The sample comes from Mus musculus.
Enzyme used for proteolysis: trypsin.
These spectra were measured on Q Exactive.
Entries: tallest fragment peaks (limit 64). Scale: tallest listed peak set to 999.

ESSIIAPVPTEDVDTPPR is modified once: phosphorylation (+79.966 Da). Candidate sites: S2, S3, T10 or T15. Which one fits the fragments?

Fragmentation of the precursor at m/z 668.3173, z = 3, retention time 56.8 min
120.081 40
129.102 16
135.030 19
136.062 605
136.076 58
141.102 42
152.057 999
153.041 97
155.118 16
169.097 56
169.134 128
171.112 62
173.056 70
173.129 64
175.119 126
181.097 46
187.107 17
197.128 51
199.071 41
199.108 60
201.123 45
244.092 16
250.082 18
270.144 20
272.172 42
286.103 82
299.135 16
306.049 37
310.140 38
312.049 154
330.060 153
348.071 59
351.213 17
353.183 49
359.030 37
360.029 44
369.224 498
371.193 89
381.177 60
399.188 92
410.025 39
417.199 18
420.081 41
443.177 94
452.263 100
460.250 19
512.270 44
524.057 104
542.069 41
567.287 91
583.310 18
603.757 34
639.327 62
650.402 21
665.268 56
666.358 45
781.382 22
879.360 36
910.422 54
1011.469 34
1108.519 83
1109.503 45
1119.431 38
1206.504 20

It is on T15, making the peptide ESSIIAPVPTEDVDT[Phospho]PPR. It is T15, and not T10, that fits y(5) at 665.268 and y(7) at 879.360. Localization to T15 is in line with y(10)(2+) at 603.757, y(5) at 665.268 and y(7) at 879.360; localization to S3 is not. y(10)(2+) at 603.757, y(5) at 665.268 and y(7) at 879.360 can be matched with the modification on T15, but not with it on S2.

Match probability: 99%
Assignments: 175.119 = y(1), 272.172 = y(2), 369.224 = y(3), 665.268 = y(5), 879.360 = y(7), 1206.504 = y(10), 603.757 = y(10)(2+), 417.199 = b(4), 351.213 = y(3)-H2O, 452.263 = y(4)-H3PO4, 567.287 = y(5)-H3PO4, 666.358 = y(6)-H3PO4, 781.382 = y(7)-H3PO4, 910.422 = y(8)-H3PO4, 1011.469 = y(9)-H3PO4, 1108.519 = y(10)-H3PO4, 199.071 = b(2)-H2O, 286.103 = b(3)-H2O, 399.188 = b(4)-H2O, 512.270 = b(5)-H2O, 583.310 = b(6)-H2O, 443.177 = internal-PTED